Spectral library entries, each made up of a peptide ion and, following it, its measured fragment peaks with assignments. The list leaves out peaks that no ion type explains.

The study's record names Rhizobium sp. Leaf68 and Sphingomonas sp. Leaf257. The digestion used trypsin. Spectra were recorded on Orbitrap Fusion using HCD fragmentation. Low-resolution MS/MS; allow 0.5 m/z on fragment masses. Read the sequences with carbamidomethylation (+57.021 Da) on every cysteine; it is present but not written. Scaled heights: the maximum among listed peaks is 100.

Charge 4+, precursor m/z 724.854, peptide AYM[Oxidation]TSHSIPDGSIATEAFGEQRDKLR
136.07,8 imm(Y)
175.07,5 y1
207.10,13 a2
235.08,4 b2
397.84,6 b7²⁺
408.49,8 y6²⁺
416.31,9 y3
501.49,9 y8²⁺
610.51,24 y10²⁺
664.19,40 y18³⁺
675.01,25 y11²⁺
707.35,5 b6
761.08,100 y13²⁺
794.35,7 b7
817.59,17 y14²⁺
830.54,12 b16-H2O²⁺
861.21,11 y15²⁺
888.34,16 y24³⁺
889.61,40 y16²⁺
907.48,16 b8
908.39,5 b8 iso1
947.25,15 y17²⁺
995.76,36 y18²⁺
Posterior probability: 99%